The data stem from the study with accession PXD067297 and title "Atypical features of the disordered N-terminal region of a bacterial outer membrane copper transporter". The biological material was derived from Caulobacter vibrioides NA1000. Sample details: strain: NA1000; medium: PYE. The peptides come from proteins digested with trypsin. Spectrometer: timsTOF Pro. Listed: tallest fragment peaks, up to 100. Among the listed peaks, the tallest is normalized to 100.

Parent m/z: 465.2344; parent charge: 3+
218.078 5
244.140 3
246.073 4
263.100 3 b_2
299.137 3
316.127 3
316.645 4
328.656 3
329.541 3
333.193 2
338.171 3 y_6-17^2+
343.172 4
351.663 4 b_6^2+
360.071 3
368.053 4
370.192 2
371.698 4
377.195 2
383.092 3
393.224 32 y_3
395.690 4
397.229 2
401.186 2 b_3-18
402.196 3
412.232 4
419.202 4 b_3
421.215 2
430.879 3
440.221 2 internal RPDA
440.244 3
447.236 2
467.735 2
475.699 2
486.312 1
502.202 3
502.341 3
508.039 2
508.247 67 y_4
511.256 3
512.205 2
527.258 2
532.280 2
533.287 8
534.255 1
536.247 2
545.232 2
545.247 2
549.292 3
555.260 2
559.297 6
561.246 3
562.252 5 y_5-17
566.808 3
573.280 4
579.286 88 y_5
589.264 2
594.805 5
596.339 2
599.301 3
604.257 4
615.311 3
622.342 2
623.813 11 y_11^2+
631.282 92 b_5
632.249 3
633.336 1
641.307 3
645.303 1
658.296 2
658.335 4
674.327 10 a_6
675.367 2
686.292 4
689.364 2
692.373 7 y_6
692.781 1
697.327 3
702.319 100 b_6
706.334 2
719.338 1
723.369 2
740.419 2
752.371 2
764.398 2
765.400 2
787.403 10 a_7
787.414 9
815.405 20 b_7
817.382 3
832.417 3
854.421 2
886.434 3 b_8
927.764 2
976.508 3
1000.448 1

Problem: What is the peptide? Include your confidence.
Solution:
* FDRPDAIADFAR (prob. 99%)

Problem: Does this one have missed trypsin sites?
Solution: Missed cleavages: none.

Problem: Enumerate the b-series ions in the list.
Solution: b2, b3, b5, b6, b7 and b8.

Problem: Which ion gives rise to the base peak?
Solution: m/z 702.319, ion b_6, the first 6 residues (FDRPDA), charge 1+.